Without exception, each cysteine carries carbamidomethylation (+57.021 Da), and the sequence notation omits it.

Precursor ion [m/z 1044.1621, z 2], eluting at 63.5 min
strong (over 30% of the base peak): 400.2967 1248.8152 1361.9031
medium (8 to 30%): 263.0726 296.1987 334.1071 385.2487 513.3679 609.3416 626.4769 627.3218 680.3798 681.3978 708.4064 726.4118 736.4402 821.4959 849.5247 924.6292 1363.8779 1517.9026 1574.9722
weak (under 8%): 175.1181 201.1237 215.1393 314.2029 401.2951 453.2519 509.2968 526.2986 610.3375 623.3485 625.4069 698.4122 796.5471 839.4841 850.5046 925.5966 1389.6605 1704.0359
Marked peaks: 400.2967 is y3, 513.3679 is y4, 924.6292 is y8, 1248.8152 is y11, 1361.9031 is y12, 1574.9722 is y15, 201.1237 is b2, 314.2029 is b3, 385.2487 is b4, 726.4118 is b8, 839.4841 is b9, 296.1987 is b3-H2O, 609.3416 is b7-H2O, 708.4064 is b8-H2O, 821.4959 is b9-H2O, 215.1393 is int. TI, 623.3485 is int. PNIQAV
Ranking:
1. VTIAQGGVLPNIQAVLLPK[+28.0313]K | toss-up, 40%

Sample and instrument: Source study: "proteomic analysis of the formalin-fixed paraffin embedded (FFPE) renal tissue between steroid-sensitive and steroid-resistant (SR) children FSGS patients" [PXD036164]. The sample derives from Homo sapiens. Recorded for this sample: material: kidney biopsy, formalin-fixed paraffin-embedded; clinical group: focal segmental glomerulosclerosis (children). Digestion of the proteins employed trypsin. The instrument in this experiment was Q Exactive HF; ions were fragmented by HCD.